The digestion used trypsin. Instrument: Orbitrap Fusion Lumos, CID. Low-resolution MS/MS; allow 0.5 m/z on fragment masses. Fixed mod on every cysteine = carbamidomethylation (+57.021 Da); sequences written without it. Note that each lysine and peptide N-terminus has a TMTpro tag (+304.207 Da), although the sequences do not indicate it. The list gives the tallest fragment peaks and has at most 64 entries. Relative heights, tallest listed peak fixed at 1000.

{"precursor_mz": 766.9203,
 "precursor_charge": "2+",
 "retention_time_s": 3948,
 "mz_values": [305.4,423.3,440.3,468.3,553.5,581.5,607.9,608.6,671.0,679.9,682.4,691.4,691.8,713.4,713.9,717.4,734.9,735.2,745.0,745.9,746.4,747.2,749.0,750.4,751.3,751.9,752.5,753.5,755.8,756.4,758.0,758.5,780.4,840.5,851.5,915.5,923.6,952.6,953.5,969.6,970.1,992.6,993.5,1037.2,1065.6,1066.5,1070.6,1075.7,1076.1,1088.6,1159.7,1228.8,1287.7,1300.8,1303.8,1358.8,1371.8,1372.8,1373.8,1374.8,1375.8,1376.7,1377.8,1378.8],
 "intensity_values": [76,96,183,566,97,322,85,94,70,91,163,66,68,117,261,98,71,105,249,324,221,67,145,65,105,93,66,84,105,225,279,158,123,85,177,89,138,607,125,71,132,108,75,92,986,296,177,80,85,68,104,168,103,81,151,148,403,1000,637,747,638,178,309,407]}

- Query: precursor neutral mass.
  In daltons, 1531.826, from (m/z − 1.00728) × 2.

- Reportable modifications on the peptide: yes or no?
  No reportable modification.

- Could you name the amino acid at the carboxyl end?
  Arginine [R].

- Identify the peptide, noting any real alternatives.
  - YITASTFAQAR (confident, 99%)

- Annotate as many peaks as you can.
  780.4 = y7, 851.5 = y8, 952.6 = y9, 1065.6 = y10, 468.3 = b1, 581.5 = b2, 682.4 = b3, 753.5 = b4, 840.5 = b5, 1088.6 = b7, 1159.7 = b8, 1287.7 = b9, 1358.8 = b10, 923.6 = b6-18, 1070.6 = b7-18, 440.3 = a1, 553.5 = a2, 758.0 = prec-18^2, 953.5 = y9 isotope, 1066.5 = y10 isotope

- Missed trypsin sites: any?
  Missed sites: 0.

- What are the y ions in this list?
  y7, y8, y9 and y10.